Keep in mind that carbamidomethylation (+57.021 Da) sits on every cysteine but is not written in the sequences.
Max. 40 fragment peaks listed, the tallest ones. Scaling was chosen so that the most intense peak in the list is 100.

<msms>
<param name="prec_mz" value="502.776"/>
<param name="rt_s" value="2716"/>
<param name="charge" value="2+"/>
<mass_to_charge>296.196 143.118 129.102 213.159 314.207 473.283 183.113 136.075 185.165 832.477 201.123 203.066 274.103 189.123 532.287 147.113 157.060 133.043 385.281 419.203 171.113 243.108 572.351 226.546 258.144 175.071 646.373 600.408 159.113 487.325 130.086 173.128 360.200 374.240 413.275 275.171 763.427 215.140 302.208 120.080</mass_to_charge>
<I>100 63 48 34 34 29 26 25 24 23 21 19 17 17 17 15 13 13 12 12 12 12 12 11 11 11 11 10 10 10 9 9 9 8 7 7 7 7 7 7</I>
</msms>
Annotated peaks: 147.113 y1+, 275.171 y2+, 374.240 y3+, 487.325 y4+, 600.408 y5+, 203.066 b2+, 274.103 b3+, 129.102 y1-H2O+, 130.086 y1-NH3+, 258.144 y2-NH3+, 175.071 a2+
Putative peptide: SDAMILVQK
Est. probability: 0.98
Formula: C43H77N11O14S | Explained intensity: 22% | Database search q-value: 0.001 | Protein: Diguanylate cyclase (GGDEF) domain-containing protein (Ferpe_0472, H9UAR8) | Position in protein: 488-496 | Taxon: Fervidobacterium pennivorans | Neutral mass: 1003.537 Da

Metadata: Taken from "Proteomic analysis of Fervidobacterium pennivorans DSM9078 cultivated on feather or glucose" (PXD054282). The sample analysed here came from Fervidobacterium pennivorans DSM 9078. Experimental condition: strain: DSM 9078; genome: CP003260. Cleavage enzyme: trypsin. Spectra from Orbitrap Exploris 480.